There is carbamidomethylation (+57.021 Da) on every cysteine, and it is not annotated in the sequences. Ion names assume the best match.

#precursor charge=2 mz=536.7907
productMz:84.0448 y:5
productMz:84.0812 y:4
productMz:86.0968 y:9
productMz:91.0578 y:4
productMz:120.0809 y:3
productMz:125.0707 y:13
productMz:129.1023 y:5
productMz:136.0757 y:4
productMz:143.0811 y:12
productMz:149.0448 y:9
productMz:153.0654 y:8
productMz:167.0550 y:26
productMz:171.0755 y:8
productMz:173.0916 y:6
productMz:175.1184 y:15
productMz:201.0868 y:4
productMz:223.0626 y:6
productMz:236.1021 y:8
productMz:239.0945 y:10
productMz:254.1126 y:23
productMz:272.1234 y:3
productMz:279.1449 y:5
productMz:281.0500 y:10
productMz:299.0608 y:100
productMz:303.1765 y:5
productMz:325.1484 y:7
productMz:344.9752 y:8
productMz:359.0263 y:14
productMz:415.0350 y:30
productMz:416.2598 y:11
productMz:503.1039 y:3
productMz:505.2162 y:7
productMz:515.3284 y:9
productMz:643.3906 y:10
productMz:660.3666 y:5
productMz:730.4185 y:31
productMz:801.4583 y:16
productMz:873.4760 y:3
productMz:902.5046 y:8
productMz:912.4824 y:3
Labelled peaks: 84.04 -> b1 | 86.10 -> imm. L/I | 143.08 -> a2 | 153.07 -> b2-H2O | 171.08 -> b2 | 175.12 -> y1 | 254.11 -> b3-H2O | 272.12 -> b3 | 303.18 -> y2 | 325.15 -> b4-H2O | 416.26 -> y3 | 515.33 -> y4 | 643.39 -> y5 | 730.42 -> y6 | 801.46 -> y7 | 902.50 -> y8
Peptide call: (+26.02)-GSTASQVLQR (prob. 85%)
Mods: an acetaldehyde adduct on the N-terminus
Theoretical neutral mass: 1071.5673 Da
Precursor error: -0.4 ppm
Matched intensity: 38%
Bond coverage: 9 of 9
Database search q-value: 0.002
Taxon: Mus musculus
Order not shown by the fragments: none

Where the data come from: Sample: Mus musculus. Experimental condition: medium: heavy lysine (13C6-lysine) diet. The peptides come from proteins digested with trypsin. The instrument in this experiment was Q Exactive; ions were fragmented by HCD.